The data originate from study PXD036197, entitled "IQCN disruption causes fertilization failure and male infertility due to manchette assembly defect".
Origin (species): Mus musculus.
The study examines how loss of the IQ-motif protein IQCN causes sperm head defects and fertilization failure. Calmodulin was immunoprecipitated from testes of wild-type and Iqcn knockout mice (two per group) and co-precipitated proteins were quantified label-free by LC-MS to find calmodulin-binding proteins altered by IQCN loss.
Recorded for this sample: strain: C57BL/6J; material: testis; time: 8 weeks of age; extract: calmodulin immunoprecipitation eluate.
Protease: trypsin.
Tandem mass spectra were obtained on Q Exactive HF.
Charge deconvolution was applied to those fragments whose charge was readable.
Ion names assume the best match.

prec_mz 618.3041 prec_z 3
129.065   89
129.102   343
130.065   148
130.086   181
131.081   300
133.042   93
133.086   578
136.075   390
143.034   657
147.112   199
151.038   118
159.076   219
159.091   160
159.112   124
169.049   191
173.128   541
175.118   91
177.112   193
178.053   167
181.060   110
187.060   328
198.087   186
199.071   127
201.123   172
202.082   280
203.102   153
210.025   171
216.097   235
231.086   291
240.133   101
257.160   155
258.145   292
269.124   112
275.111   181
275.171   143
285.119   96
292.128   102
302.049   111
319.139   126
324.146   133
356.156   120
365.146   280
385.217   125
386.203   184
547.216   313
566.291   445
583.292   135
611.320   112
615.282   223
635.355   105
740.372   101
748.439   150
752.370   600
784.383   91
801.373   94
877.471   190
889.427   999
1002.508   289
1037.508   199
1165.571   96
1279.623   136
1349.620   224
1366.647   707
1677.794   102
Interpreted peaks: 147.11 y1+, 275.17 y2+, 566.29 y4+, 752.37 y5+, 889.43 y6+, 1002.51 y7+, 1165.57 y8+, 583.29 y8++, 1279.62 y9+, 1366.65 y10+, 740.37 y11++, 159.08 b2+, 129.10 y1-H2O+, 130.09 y1-NH3+, 257.16 y2-H2O+, 258.15 y2-NH3+, 385.22 y3-H2O+, 386.20 y3-NH3+, 1349.62 y10-NH3+, 1677.79 y13-NH3+, 269.12 b3-H2O+, 356.16 b4-H2O+, 131.08 a2+, 173.13 int(SI-CO), 198.09 int(SQ-H2O), 201.12 int(SI), 202.08 int(SN), 216.10 int(SQ), 292.13 int(YQ), 324.15 int(HW), 365.15 int(SNY), 136.08 imm Y, 159.09 imm W
Sequence: ASQSISNYLHWYQQK (very high)
Formula: C84H121N23O25
Calculated mass: 1851.8904 Da
Matched intensity: 60%
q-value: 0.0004
Protein: Immunoglobulin kappa chain variable 5-45 (Igkv5-45, A0A0B4J1J1)
Taxon: Mus musculus
Precursor neutral mass: 1851.890 Da
Order not fixed by the main ion series: A1-S2, Q3-S4, Y12-Q13